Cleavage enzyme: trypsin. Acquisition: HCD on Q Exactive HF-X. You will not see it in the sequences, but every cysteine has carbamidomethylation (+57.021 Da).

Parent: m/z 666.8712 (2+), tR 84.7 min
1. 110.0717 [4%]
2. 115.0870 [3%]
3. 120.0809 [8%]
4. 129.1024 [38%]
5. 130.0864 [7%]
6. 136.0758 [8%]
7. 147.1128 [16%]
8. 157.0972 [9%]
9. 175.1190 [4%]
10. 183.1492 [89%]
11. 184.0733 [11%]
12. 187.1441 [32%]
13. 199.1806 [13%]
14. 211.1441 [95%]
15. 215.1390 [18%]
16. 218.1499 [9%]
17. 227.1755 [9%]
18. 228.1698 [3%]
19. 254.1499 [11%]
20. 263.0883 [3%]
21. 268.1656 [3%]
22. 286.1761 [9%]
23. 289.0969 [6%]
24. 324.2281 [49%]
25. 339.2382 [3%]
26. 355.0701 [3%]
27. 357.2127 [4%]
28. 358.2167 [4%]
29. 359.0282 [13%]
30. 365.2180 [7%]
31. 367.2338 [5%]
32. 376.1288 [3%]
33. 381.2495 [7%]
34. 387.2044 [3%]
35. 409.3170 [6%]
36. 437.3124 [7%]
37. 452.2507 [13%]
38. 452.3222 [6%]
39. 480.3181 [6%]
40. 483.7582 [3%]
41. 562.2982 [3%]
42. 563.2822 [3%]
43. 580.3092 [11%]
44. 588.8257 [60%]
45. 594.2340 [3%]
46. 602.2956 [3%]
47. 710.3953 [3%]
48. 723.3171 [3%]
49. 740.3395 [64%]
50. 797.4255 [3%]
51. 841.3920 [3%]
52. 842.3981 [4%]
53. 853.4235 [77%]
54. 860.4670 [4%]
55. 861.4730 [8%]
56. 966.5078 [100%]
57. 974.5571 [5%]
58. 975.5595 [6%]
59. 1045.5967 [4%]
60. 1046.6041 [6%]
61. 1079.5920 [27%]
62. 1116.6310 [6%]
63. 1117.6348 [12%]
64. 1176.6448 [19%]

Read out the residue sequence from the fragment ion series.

The precursor m/z of 666.8712 at charge 2+ translates to a neutral mass of 1331.728 Da.

From the C-terminus, the y series, with water plus one proton (19.018) as its origin:
y1 147.1128: +128.0950 = K
y2 218.1499: +71.0371 = A
y3 365.2180: +147.0681 = F
y4 452.2507: +87.0327 = S
y5 580.3092: +128.0585 = Q
y6 740.3395: +160.0303 = C(+57.02)
y7 853.4235: +113.0840 = L/I
y8 966.5078: +113.0843 = L/I
y9 1079.5920: +113.0842 = L/I
y10 1176.6448: +97.0528 = P
Interval from the last y ion to the full peptide (MH+): 156.09 = tentatively R, or G + V, order unknown

b-ion ladder, read starting at the N-terminus, from a single proton (1.007):
b? 157.0972: +156.0899 = tentatively R, or G + V, order unknown
b? 254.1499: +97.0527 = P
b? 367.2338: +113.0839 = L/I
b? 480.3181: +113.0843 = L/I

Partial sequence: {156.0899}PLLLCQSFAK. Each L may be isoleucine.

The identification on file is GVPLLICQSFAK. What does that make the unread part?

Gap 156.0899 -> GV (156.090)
The whole peptide comes to 1331.727 Da, against 1331.728 measured.

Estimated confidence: 99%
Labelled peaks:
  120.0809 Imm-F
  129.1024 a2
  130.0864 y1-NH3
  147.1128 y1
  157.0972 b2
  183.1492 internal PL-CO
  199.1806 internal LL-CO
  211.1441 internal PL
  218.1499 y2
  227.1755 internal LL
  254.1499 b3
  289.0969 internal CQ
  324.2281 internal PLL
  339.2382 a4
  365.2180 y3
  367.2338 b4
  376.1288 internal CQS
  387.2044 internal LIC
  437.3124 internal PLLI
  452.2507 y4
  452.3222 a5
  480.3181 b5
  483.7582 y8^2
  562.2982 y5-H2O
  563.2822 y5-NH3
  580.3092 y5
  588.8257 y10^2
  723.3171 y6-NH3
  740.3395 y6
  853.4235 y7
  966.5078 y8
  1079.5920 y9
  1176.6448 y10